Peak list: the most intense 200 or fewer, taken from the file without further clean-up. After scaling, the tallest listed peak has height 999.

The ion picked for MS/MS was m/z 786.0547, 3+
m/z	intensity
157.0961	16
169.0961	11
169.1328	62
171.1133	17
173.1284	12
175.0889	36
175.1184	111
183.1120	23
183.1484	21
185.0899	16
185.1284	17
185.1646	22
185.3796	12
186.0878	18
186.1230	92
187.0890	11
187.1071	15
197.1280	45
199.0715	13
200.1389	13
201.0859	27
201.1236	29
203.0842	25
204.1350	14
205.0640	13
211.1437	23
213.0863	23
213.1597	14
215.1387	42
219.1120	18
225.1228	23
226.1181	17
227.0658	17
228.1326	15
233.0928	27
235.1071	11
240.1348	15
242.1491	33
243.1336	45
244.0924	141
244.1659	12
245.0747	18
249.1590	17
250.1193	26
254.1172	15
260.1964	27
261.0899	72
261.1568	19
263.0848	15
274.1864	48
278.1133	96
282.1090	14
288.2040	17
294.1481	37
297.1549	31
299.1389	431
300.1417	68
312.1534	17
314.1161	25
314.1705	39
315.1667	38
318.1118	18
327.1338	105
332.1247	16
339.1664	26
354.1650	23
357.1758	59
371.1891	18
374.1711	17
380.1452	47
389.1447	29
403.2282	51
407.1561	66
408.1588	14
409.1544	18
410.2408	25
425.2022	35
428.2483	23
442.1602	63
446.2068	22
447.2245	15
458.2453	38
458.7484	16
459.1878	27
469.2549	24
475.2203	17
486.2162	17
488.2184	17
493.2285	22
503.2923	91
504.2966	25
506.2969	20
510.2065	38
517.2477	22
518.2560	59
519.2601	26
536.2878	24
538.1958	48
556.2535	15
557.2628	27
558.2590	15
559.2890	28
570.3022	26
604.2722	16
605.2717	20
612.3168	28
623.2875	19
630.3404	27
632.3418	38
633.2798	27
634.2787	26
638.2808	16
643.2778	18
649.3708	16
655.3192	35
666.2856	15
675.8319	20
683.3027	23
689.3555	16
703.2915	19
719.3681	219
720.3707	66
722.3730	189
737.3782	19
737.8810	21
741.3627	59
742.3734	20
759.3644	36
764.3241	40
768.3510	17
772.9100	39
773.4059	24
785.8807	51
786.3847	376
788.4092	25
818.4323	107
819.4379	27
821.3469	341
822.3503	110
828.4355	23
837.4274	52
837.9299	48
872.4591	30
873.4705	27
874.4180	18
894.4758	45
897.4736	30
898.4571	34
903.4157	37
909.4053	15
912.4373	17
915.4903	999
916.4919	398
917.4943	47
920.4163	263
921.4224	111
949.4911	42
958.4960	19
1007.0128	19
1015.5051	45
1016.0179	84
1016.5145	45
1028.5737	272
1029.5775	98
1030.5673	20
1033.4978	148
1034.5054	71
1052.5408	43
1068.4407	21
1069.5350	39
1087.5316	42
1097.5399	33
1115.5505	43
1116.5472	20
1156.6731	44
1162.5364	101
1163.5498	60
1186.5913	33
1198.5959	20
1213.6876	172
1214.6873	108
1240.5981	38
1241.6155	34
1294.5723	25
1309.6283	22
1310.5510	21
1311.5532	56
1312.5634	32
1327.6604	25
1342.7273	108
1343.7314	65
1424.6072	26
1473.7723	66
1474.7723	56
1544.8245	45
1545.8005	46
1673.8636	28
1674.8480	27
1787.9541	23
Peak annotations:
| m/z | ion |
|---|---|
| 175.1184 | y1 |
| 288.2040 | y2 |
| 503.2923 | y4 |
| 632.3418 | y5 |
| 719.3681 | y6 |
| 818.4323 | y7 |
| 915.4903 | y8 |
| 458.2453 | y8^2+ |
| 1028.5737 | y9 |
| 1156.6731 | y10 |
| 1213.6876 | y11 |
| 1342.7273 | y12 |
| 1473.7723 | y13 |
| 737.3782 | y13^2+ |
| 1544.8245 | y14 |
| 772.9100 | y14^2+ |
| 1673.8636 | y15 |
| 837.4274 | y15^2+ |
| 1015.5051 | y18^2+ |
| 327.1338 | b2 |
| 442.1602 | b3 |
| 683.3027 | b5 |
| 897.4736 | y8-18 |
| 898.4571 | y8-17 |
| 828.4355 | y15-18^2+ |
| 949.4911 | y17-17^2+ |
| 1007.0128 | y18-17^2+ |
| 666.2856 | b5-17 |
| 1311.5532 | b11-17 |
| 299.1389 | a2 |
| 169.0961 | int. VS-18 |
| 169.1328 | int. PV-28 |
| 175.0889 | int. AM-28 |
| 183.1484 | int. LP-28 |
| 186.1230 | int. GK |
| 187.1071 | int. VS |
| 197.1280 | int. PV |
| 201.0859 | int. EA |
| 203.0842 | int. AM |
| 211.1437 | int. LP |
| 215.1387 | int. LE-28 |
| 225.1228 | int. LE-18 |
| 242.1491 | int. QL |
| 243.1336 | int. LE |
| 244.0924 | int. DQ |
| 261.0899 | int. ME |
| 297.1549 | int. EGK-18 |
| 314.1161 | int. EAM-18 |
| 314.1705 | int. LEA |
| 315.1667 | int. EGK |
| 318.1118 | int. MEG |
| 332.1247 | int. EAM |
| 357.1758 | int. DQL |
| 371.1891 | int. QLE |
| 407.1561 | int. YDQ |
| 428.2483 | int. EGKL |
| 446.2068 | int. MEGK |
| 486.2162 | int. DQLE |
| 300.1417 | a2 isotope |
| 408.1588 | int. YDQ isotope |
| 458.7484 | y8^2+ isotope |
| 504.2966 | y4 isotope |
| 720.3707 | y6 isotope |
| 737.8810 | y13^2+ isotope |
| 773.4059 | y14^2+ isotope |
| 819.4379 | y7 isotope |
| 837.9299 | y15^2+ isotope |
| 916.4919 | y8 isotope |
| 917.4943 | y8 2nd isotope |
| 1029.5775 | y9 isotope |
| 1214.6873 | y11 isotope |
| 1312.5634 | b11-17 isotope |
| 1343.7314 | y12 isotope |
| 1474.7723 | y13 isotope |
ID: YYDQLEAMEGKLPVSESQIR
Confidence: very strong, 99%
Other contenders: none
Formula: C103H162N26O35S
Calculated monoisotopic mass: 2355.1417 Da
Precursor error: +0.3 ppm
Share of listed intensity explained: 54%
Backbone bonds with an ion: 16 of 19
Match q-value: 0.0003
Measured neutral mass: 2355.142 Da
Order taken from the database: Q4-L5, S17-Q18
Probably co-isolated: GGYMEIVGMDDEVR (2+, m/z 785.85): y2 274.1864, b3 278.1133, y3 403.2282, b4 409.1544, y4 518.2560, b5 538.1958, y5 633.2798, y6 764.3241, y7 821.3469, y8 920.4163, y9 1033.4978, y10 1162.5364

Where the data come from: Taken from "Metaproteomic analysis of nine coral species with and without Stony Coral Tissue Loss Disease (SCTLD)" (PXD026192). Sample details: organism: Dichocoenia stokesii; material: coral nubbin (tissue with skeleton). Proteolytic enzyme: trypsin. Acquired on Orbitrap Fusion Lumos.